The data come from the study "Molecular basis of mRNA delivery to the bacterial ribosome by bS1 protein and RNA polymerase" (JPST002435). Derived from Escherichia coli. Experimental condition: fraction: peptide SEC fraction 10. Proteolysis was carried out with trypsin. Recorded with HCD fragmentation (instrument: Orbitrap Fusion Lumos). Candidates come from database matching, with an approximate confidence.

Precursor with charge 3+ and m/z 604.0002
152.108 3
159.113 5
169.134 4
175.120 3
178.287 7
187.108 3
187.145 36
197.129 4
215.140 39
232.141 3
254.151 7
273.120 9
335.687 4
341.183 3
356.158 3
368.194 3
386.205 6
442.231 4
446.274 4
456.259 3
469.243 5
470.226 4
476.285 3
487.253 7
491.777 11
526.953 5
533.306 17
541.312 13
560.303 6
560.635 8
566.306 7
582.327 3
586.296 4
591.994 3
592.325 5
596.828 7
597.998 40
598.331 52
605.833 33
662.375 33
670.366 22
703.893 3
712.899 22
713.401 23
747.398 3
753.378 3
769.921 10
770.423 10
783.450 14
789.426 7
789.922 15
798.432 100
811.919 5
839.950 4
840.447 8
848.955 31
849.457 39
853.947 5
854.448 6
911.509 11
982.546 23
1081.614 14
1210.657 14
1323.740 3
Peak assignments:
175.120: y1 +R
232.141: y2 +G
446.274: y4 +TL
533.306: y5 +S
670.366: y6 +H
335.687: y6^2
783.450: y7 +L
911.509: y8 +Q
456.259: y8^2
982.546: y9 +A
491.777: y9^2
1081.614: y10 +V
541.312: y10^2
1210.657: y11 +E
605.833: y11^2
1323.740: y12 +L
662.375: y12^2
712.899: y13^2 +T
769.921: y14^2 +N
798.432: y15^2 +G
848.955: y16^2 +T
566.306: y16^3
215.140: b2 +LT
386.205: b4 +GN
487.253: b5 +T
596.828: y11-H2O^2
703.893: y13-H2O^2
789.426: y15-H2O^2
839.950: y16-H2O^2
840.447: y16-NH3^2
197.129: b2-H2O
254.151: b3-H2O
368.194: b4-H2O
469.243: b5-H2O
470.226: b5-NH3
582.327: b6-H2O
187.145: a2
597.998: parent-H2O^3
598.331: parent-NH3^3
273.120: internal TGN
713.401: y13^2 isotope
770.423: y14^2 isotope
849.457: y16^2 isotope
Possible identities:
- LTGNTLEVAQLHSTLGR (99%)
PTMs: none
Molecular formula: C77H132N24O26
Precursor error: +2.4 ppm
Protein's organism: Escherichia coli
Observed mass: 1808.979 Da
Stretches of unproven order: T14-L15